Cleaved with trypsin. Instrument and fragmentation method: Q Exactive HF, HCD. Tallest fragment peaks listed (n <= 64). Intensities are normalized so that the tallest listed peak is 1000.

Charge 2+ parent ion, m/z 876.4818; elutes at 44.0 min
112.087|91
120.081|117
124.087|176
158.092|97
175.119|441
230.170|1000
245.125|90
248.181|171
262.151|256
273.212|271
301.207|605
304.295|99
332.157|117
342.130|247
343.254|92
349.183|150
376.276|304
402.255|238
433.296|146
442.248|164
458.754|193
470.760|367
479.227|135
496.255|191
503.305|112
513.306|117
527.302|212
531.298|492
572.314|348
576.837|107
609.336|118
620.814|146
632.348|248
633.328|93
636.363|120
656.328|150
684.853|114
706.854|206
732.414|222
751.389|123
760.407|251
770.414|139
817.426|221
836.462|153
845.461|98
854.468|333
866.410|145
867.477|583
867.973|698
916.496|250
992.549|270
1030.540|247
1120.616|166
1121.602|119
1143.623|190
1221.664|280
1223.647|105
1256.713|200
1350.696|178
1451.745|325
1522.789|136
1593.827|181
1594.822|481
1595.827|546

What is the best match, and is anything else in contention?
(tmt)-ATETQGVNLLFSSR
Estimated confidence: 0.99

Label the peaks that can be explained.
112.087 -> imm. R-17; 120.081 -> imm. F; 158.092 -> y1-17; 175.119 -> y1; 230.170 -> cleaved tag; 245.125 -> y2-17; 262.151 -> y2; 273.212 -> a1; 301.207 -> b1; 332.157 -> y3-17; 349.183 -> y3; 402.255 -> b2; 479.227 -> y4-17; 496.255 -> y4; 503.305 -> a3; 531.298 -> b3; 609.336 -> y5; 632.348 -> b4; 732.414 -> a5; 760.407 -> b5; 817.426 -> b6; 836.462 -> y7; 867.477 -> precursor-18(2+); 867.973 -> precursor-17(2+); 916.496 -> b7; 992.549 -> y9; 1030.540 -> b8; 1120.616 -> y10; 1143.623 -> b9; 1221.664 -> y11; 1256.713 -> b10; 1350.696 -> y12; 1451.745 -> y13